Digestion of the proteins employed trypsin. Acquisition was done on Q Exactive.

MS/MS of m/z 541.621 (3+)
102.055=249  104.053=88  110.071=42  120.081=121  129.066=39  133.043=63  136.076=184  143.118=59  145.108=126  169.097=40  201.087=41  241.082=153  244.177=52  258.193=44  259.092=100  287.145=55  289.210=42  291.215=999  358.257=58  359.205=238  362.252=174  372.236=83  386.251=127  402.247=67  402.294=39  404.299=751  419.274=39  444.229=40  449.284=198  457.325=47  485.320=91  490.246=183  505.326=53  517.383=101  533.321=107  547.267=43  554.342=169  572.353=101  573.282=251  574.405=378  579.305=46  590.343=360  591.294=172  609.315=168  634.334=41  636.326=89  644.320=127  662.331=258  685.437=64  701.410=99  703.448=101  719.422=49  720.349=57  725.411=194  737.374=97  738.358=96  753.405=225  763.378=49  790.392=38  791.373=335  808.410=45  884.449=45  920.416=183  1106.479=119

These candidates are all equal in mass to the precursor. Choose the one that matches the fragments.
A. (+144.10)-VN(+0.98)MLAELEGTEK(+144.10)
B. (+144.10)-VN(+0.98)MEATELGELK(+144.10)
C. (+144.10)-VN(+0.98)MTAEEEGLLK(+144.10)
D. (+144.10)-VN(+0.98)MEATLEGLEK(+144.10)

C, namely (+144.10)-VN(+0.98)MTAEEEGLLK(+144.10). Matched b and y ions per candidate: 4 for A, 8 for B, 13 for C and 5 for D.

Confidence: confident, 99%
Interpreted peaks: 102.055 is immonium E; 104.053 is immonium M; 145.108 is intact tag; 201.087 is internal AE; 241.082 is internal EE-H2O; 244.177 is b1; 259.092 is internal EE; 291.215 is y1; 359.205 is b2; 404.299 is y2; 490.246 is b3; 517.383 is y3; 573.282 is b4-H2O; 574.405 is y4; 591.294 is b4; 634.334 is a5; 644.320 is b5-H2O; 662.331 is b5; 685.437 is y5-H2O; 703.448 is y5; 763.378 is a6; 791.373 is b6; 920.416 is b7; 1106.479 is b9